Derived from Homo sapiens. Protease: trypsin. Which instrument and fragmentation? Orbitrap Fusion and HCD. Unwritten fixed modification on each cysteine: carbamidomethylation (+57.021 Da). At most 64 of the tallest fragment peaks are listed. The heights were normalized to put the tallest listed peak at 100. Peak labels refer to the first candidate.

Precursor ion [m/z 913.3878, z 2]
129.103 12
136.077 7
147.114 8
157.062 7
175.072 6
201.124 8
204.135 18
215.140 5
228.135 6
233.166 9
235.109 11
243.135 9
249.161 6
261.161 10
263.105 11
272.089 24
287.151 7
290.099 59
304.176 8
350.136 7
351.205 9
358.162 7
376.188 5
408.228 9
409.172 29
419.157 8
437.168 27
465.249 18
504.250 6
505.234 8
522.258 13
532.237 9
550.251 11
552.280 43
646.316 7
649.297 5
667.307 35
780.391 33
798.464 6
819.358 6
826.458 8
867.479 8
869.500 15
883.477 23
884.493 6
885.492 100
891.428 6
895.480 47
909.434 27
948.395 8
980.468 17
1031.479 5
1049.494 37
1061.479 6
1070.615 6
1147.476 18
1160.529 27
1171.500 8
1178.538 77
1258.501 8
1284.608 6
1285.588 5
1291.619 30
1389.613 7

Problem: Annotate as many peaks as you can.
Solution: 147.114 [y1 +K] | 204.135 [y2 +G] | 351.205 [y3 +F] | 408.228 [y4 +G] | 465.249 [y5 +G] | 552.280 [y6 +S] | 667.307 [y7 +D] | 780.391 [y8 +L] | 909.434 [y9 +E] | 980.468 [y10 +A] | 1147.476 [y11 +S[Phospho]] | 1389.613 [y13 +LE] | 175.072 [b2 +SS] | 290.099 [b3 +D] | 437.168 [b4 +F] | 550.251 [b5 +L] | 129.103 [y1-H2O] | 649.297 [y7-H2O] | 891.428 [y9-H2O] | 1049.494 [y11-H3PO4] | 1178.538 [y12-H3PO4] | 1258.501 [y12-H2O] | 1291.619 [y13-H3PO4] | 646.316 [y13-H3PO4^2] | 157.062 [b2-H2O] | 272.089 [b3-H2O] | 419.157 [b4-H2O] | 532.237 [b5-H2O] | 819.358 [b8-H3PO4] | 948.395 [b9-H3PO4] | 1061.479 [b10-H3PO4] | 409.172 [a4] | 522.258 [a5] | 215.140 [internal LE-CO] | 233.166 [internal FL-CO] | 235.109 [internal DF-CO] | 243.135 [internal LE] | 261.161 [internal FL] | 263.105 [internal DF] | 350.136 [internal SDF] | 358.162 [internal ELD] | 376.188 [internal DFL] | 505.234 [internal DFLE]

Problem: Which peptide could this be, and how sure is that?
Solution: SSDFLES[Phospho]AELDSGGFGK (very high)

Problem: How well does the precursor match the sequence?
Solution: Calculation gives m/z 913.3800, hence an error of +8.5 ppm.